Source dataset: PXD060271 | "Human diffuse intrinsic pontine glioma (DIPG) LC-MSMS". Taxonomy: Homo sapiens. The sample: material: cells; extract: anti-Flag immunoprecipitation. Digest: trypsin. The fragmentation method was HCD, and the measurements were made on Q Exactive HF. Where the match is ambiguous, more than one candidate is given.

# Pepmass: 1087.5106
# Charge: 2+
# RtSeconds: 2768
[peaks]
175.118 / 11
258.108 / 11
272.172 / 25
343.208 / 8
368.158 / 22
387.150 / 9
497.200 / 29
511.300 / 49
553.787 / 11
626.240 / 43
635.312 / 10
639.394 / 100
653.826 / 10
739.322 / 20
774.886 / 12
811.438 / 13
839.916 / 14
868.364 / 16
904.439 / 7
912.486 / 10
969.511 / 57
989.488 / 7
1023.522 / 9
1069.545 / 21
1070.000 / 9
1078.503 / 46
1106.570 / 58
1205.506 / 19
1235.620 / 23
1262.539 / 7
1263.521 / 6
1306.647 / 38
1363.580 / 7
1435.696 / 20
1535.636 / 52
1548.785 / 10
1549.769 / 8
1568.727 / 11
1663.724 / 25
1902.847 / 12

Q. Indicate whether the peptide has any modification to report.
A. Yes (cyclisation to pyroglutamate on the N-terminus).

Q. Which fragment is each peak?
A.
y1 175.118
int. QE 258.108
y2 272.172
y3 343.208
b3 368.158
int. QEE 387.150
b4 497.200
y5 511.300
y11 2+ 553.787
b5 626.240
y6 639.394
y13 2+ 653.826
b6 739.322
y15 2+ 774.886
y8 811.438
b7 868.364
y9 912.486
y10 969.511
p-H2O 2+ 1078.503
y11 1106.570
b10 1205.506
y12 1235.620
b11 1262.539
y13 1306.647
b12 1363.580
y14 1435.696
b14 1535.636
y15 1548.785
b15 1663.724
b18 1902.847

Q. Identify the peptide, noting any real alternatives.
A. [-17.0265]-QQQEELEAEHGTGDKPAAPR - high, 99%

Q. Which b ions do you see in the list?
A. b3, b4, b5, b6, b7, b10, b11, b12, b14, b15 and b18.

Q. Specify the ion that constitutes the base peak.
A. It is y6 at m/z 639.394: the last 6 residues (KPAAPR), charge 1+.

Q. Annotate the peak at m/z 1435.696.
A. m/z 1435.696 represents y14, namely the last 14 residues (EAEHGTGDKPAAPR), charge 1+.

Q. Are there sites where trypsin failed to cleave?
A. Missed sites: 0.